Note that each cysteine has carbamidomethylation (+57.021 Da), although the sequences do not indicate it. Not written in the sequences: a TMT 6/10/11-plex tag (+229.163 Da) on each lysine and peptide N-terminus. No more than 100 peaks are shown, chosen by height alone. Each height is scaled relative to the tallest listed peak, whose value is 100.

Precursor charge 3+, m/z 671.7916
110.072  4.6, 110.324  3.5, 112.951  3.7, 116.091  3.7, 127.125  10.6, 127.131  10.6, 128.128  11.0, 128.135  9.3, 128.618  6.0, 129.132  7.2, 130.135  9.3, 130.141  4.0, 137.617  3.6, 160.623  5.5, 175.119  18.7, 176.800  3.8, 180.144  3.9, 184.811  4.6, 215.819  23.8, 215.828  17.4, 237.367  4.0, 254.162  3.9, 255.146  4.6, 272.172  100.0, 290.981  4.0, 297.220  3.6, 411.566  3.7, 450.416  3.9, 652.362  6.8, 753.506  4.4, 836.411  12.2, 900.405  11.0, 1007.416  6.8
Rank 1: EAIKALVKPK
Estimated confidence: toss-up, 60%
Matched peaks: 128.128 reporter | 127.125 reporter | 127.131 reporter | 128.135 reporter | 130.135 reporter | 129.132 reporter | 130.141 reporter

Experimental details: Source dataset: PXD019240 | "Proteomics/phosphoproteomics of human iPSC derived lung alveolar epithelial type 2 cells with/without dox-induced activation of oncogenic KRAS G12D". Organism: Homo sapiens. Recorded for this sample: strain: iPSC line with NKX2-1 GFP and SFTPC tdTomato reporters; material: iPSC-derived alveolar epithelial type 2 cells; genotype: doxycycline-inducible KRAS G12D in AAVS1; extract: whole proteome; tmt mix: doxycycline vs vehicle. For digestion, trypsin was used. The data come from Q Exactive HF-X. Processing: isotope clusters collapsed and converted to charge 1; other peaks left as measured.